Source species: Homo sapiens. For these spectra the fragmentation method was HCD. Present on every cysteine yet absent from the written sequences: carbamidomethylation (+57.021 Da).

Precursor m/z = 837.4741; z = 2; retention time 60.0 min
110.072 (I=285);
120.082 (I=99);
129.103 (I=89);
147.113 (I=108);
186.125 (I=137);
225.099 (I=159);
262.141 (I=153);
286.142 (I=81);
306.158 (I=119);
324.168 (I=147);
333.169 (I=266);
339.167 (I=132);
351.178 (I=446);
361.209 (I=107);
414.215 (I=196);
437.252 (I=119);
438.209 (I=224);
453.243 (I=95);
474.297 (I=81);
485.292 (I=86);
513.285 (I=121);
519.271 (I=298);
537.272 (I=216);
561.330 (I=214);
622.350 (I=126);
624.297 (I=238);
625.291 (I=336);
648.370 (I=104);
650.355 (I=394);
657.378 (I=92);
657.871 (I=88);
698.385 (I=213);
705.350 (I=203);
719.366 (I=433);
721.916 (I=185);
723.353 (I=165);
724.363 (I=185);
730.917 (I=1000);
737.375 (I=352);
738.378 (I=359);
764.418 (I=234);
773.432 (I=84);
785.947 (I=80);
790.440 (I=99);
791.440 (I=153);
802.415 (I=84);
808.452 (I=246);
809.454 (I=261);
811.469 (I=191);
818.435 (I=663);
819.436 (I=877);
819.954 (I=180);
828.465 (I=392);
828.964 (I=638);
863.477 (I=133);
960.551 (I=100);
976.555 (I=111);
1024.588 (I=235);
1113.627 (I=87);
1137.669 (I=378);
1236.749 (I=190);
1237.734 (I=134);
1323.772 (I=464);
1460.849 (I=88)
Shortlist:
1. NVHSVLNVLHSLVDK	very strong
Mods: none | Formula: C74H124N22O22 | Calculated mass: 1672.9261 Da | Share of listed intensity explained: 57% | Observed mass: 1672.934 Da | Residues the ladder does not order: N1-V2
Identified fragments: 730.917: y13++, 828.964: parent-NH3++, 1323.772: y12, 351.178: b3, 650.355: b6, 828.465: parent-H2O++, 1137.669: y10, 519.271: b5-H2O, 110.072: imm. H, 333.169: b3-H2O, 1024.588: y9, 764.418: b7, 438.209: b4, 537.272: b5, 561.330: y5, 698.385: y6, 811.469: y7, 1236.749: y11, 721.916: y13-H2O++, 225.099: internal HS, 262.141: y2, 324.168: internal VHS, 186.125: a2, 863.477: b8, 437.252: internal HSVL, 306.158: internal VHS-H2O, 976.555: b9, 147.113: y1, 361.209: y3, 648.370: b12-H2O++, 657.378: b12++, 129.103: y1-H2O, 1460.849: y13, 1113.627: b10, 474.297: y4